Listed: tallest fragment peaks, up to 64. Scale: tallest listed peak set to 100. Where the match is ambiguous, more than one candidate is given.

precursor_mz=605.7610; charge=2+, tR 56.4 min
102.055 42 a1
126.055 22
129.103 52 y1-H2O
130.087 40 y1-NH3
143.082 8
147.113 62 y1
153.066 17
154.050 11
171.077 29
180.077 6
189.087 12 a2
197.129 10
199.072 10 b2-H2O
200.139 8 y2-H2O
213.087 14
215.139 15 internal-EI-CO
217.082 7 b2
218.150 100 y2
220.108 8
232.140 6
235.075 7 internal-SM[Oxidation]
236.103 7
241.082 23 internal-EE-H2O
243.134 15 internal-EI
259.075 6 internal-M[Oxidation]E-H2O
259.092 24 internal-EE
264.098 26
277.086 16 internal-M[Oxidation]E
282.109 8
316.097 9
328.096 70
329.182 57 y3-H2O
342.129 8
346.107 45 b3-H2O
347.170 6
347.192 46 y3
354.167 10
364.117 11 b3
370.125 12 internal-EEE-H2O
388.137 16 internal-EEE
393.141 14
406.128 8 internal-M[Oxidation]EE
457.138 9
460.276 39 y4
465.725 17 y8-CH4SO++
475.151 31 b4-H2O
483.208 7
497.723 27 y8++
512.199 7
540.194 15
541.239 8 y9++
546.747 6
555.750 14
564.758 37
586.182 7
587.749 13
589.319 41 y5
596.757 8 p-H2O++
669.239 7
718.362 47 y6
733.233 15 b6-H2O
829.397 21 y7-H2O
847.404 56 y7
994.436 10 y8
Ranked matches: {"ESM[Oxidation]EEEIEAK": "firm, 99%"}
PTMs: oxidation on M3
Molecular formula: C48H79N11O23S
Calculated mass: 1209.5071 Da
Matched intensity: 70%
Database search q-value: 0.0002

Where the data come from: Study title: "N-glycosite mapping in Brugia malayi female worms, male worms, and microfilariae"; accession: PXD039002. The sample comes from Brugia malayi. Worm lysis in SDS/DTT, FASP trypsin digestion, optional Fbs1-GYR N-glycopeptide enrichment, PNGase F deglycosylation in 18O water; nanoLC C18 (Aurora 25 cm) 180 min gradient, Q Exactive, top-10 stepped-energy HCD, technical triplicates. Sample details: material: whole worms; time: adult male; treatment: PNGase F deglycosylation in 18O water; extract: total tryptic peptides (no enrichment). Proteins were cut into peptides with trypsin. The instrument in this experiment was Q Exactive.